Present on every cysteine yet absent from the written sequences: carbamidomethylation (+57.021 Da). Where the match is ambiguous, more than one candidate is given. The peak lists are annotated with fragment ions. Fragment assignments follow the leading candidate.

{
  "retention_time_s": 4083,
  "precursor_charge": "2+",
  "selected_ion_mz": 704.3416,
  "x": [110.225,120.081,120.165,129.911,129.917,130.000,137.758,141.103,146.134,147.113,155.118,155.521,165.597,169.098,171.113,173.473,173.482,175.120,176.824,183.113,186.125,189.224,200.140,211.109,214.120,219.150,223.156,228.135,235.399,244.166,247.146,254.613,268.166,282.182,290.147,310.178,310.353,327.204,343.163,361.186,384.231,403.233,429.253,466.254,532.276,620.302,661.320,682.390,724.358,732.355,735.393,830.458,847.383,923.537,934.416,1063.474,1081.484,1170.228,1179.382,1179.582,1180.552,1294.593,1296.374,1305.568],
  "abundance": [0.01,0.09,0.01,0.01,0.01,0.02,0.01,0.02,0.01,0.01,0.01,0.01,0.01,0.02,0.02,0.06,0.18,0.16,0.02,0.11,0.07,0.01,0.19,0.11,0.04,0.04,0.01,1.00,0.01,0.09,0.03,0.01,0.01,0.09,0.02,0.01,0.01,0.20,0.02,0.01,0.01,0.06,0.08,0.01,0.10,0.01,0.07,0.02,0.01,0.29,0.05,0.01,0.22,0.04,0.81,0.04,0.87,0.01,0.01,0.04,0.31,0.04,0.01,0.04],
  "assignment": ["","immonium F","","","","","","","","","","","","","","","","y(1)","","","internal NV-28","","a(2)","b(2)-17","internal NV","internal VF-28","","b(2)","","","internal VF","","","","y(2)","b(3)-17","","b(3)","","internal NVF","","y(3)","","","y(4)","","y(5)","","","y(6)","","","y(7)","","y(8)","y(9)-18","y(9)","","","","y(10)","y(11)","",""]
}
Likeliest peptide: LNVFSDAEELDR
How sure: 0.99
Modifications: none
Chemical formula: C60H94N16O23
Calculated mass: 1406.6678 Da
Precursor mass error: +0.6 ppm
Source protein: Iron-sulfur cluster-binding protein (DVU_1782, Q72B56)
Order not fixed by the main ion series: none

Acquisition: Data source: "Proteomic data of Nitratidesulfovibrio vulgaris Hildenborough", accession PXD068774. Material from Nitratidesulfovibrio vulgaris str. Hildenborough was analysed. Sample details: strain: Hildenborough DSM 644; material: whole cell pellet; treatment: no sulfamethoxazole; dose: 0 µM; medium: hydrogen, acetate, sulfate; time: day 31, late stationary phase; extract: tryptic digest of crude extract. The proteins were cleaved with trypsin. Acquired on Orbitrap Fusion with HCD.